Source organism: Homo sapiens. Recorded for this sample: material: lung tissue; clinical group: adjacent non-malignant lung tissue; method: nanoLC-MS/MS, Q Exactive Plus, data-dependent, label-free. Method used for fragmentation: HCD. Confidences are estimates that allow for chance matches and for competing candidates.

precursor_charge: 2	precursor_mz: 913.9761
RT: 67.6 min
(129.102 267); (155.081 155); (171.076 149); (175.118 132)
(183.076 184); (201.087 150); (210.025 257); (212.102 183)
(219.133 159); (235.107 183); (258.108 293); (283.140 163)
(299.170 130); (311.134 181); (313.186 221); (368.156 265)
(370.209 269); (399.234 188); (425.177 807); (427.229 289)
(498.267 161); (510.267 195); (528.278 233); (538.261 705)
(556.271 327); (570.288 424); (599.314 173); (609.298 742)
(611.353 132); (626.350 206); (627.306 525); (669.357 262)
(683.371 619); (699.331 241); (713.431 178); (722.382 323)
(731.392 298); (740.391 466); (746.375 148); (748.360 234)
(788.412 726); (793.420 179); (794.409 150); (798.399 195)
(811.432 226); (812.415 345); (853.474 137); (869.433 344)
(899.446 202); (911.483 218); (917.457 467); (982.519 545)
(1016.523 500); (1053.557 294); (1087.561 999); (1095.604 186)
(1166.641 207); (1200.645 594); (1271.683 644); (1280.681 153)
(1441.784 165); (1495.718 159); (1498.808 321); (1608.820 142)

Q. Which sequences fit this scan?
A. EAGAGGLAIAVEGPSKAEIS [firm]

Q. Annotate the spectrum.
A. 155.081 [internal GP] | 183.076 [b2-H2O] | 201.087 [b2] | 219.133 [y2] | 258.108 [b3] | 299.170 [internal AGGL] | 311.134 [b4-H2O] | 313.186 [internal PSK] | 368.156 [b5-H2O] | 370.209 [internal GPSK] | 425.177 [b6-H2O] | 528.278 [a7] | 538.261 [b7-H2O] | 556.271 [b7] | 599.314 [a8] | 609.298 [b8-H2O] | 626.350 [internal PSKAEI] | 627.306 [b8] | 722.382 [b9-H2O] | 731.392 [y7] | 740.391 [b9] | 788.412 [y8] | 793.420 [b10-H2O] | 811.432 [b10] | 899.446 [y9-H2O] | 917.457 [y9] | 1016.523 [y10] | 1087.561 [y11] | 1200.645 [y12] | 1271.683 [y13] | 1441.784 [y15] | 1498.808 [y16] | 1608.820 [b18]

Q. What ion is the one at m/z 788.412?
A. At m/z 788.412 the ion is y8, which denotes the last 8 residues (GPSKAEIS), charge 1+.